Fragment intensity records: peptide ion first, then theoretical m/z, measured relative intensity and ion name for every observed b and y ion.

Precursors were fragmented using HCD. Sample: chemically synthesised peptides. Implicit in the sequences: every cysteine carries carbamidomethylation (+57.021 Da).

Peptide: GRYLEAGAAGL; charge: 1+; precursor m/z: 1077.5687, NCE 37
189.123 20 y2
214.130 88 b2
377.193 44 b3
490.277 20 b4
619.320 100 b5
690.357 20 b6
747.378 12 b7
818.416 20 b8
946.474 16 b10

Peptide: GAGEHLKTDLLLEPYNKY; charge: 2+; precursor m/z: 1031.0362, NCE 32
129.066 1 b2
186.087 3 b3
310.176 40 y2
315.130 3 b4
424.219 34 y3
452.189 55 b5
511.767 6 b10(2+)
565.273 78 b6
568.309 9 b11(2+)
587.282 7 y4
624.851 6 b12(2+)
684.335 100 y5
689.372 7 b13(2+)
693.368 19 b7
737.899 5 b14(2+)
794.416 7 b8
805.445 1 y13(2+)
813.378 8 y6
819.430 2 b15(2+)
873.975 5 y14(2+)
876.452 3 b16(2+)
909.442 21 b9
926.462 6 y7
940.499 3 b17(2+)
1022.527 34 b10
1039.546 4 y8
1135.611 31 b11
1152.630 5 y9
1248.695 26 b12
1267.657 2 y10
1368.705 7 y11
1377.737 54 b13
1496.800 8 y12
1609.884 4 y13
1637.853 4 b15
1751.896 2 b16

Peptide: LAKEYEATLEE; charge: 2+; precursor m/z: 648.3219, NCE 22
148.060 84 y1
185.128 23 b2
277.103 89 y2
390.187 33 y3
453.732 22 b8(2+)
491.235 28 y4
510.274 28 b9(2+)
562.272 22 y5
574.795 100 b10(2+)
605.329 40 b5
691.314 8 y6
734.372 39 b6
805.409 45 b7
906.457 66 b8
1019.541 100 b9
1111.515 23 y9
1148.583 47 b10

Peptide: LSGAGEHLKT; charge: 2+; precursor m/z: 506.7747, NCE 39
120.066 31 y1
201.123 88 b2
248.160 68 y2
258.145 23 b3
329.182 2 b4
342.687 9 y6(2+)
361.245 21 y3
378.206 18 y7(2+)
383.198 4 b8(2+)
406.717 18 y8(2+)
450.233 19 y9(2+)
498.303 57 y4
515.246 2 b6
627.346 6 y5
652.305 100 b7
684.367 33 y6
755.405 17 y7
765.389 2 b8
812.426 58 y8
899.458 78 y9

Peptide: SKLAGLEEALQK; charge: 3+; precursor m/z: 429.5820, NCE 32
147.113 39 y1
194.631 1 y3(2+)
216.134 26 b2
230.150 4 y4(2+)
275.171 57 y2
329.218 12 b3
388.255 56 y3
400.255 12 b4
457.277 100 b5
459.293 85 y4
570.361 62 b6
588.335 83 y5
600.353 1 y11(2+)
717.378 48 y6
828.446 6 b8
830.462 2 y7
887.483 3 y8
899.483 3 b9
958.520 1 y9

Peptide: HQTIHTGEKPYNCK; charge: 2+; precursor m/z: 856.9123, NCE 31
266.125 100 b2
307.143 27 y2
367.172 36 b3
421.186 25 y3
480.257 27 b4
617.315 35 b5
681.302 90 y5
788.383 35 y13(2+)
809.397 24 y6
904.427 32 b8
995.461 28 y8
1032.522 35 b9
1096.509 53 y9
1233.568 57 y10
1346.652 20 y11
1447.700 46 y12

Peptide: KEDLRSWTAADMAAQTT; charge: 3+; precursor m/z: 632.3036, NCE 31
120.066 34 y1
221.113 53 y2
349.172 3 y3
373.172 6 b3
420.209 2 y4
508.762 5 b8(2+)
544.280 8 b9(2+)
579.799 12 b10(2+)
637.312 80 b11(2+)
642.357 2 b5
702.832 60 b12(2+)
738.351 100 b13(2+)
773.870 46 b14(2+)
837.899 23 b15(2+)
888.423 2 b16(2+)
915.468 3 b7
1016.516 8 b8
1087.553 4 b9
1158.590 4 b10
1273.617 7 b11
1546.732 2 b14